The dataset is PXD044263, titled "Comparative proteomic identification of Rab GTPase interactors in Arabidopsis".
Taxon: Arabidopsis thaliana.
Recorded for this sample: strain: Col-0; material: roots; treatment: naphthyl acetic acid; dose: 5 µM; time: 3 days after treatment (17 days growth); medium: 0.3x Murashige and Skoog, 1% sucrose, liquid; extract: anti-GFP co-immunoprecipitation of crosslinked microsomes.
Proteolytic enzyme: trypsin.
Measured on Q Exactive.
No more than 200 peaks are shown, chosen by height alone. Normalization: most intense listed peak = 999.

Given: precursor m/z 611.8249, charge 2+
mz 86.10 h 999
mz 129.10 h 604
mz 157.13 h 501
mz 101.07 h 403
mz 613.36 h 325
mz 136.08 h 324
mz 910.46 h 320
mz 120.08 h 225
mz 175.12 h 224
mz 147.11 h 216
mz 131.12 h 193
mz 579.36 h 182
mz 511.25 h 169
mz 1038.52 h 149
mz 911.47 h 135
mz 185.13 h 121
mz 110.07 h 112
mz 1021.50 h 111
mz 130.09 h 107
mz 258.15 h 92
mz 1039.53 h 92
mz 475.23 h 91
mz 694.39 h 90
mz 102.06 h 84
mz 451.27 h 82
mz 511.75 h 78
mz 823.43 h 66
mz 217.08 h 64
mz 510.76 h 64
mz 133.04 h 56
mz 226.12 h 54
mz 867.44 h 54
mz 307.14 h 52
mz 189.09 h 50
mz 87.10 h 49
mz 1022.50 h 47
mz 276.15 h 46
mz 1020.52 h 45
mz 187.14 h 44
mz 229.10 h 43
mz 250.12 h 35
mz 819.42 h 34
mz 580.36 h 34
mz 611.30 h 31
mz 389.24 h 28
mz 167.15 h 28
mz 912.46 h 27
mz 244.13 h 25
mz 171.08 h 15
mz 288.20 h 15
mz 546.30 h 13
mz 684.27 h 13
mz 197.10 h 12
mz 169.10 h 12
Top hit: ALQSEDKYLR (confidence 99%)
PTMs: none | Monoisotopic mass: 1221.6354 Da | Mass error: -0.1 ppm | Explained intensity: 62% | Bonds covered: 8 of 9 | Measured neutral mass: 1221.635 Da | Order not shown by the fragments: A1-L2
Assignments: 175.12: y1, 288.20: y2, 451.27: y3, 579.36: y4, 694.39: y5, 823.43: y6, 910.46: y7, 1038.52: y8, 185.13: b2, 1020.52: y8-H2O, 1021.50: y8-NH3, 510.76: y8-H2O²⁺, 511.25: b5-H2O, 157.13: a2, 189.09: int. SE-CO, 217.08: int. SE, 244.13: int. DK, 86.10: imm. L/I, 101.07: imm. Q, 102.06: imm. E, 136.08: imm. Y, 87.10: imm. L/I M+1, 580.36: y4 M+1, 911.47: y7 M+1, 912.46: y7 M+2, 1039.53: y8 M+1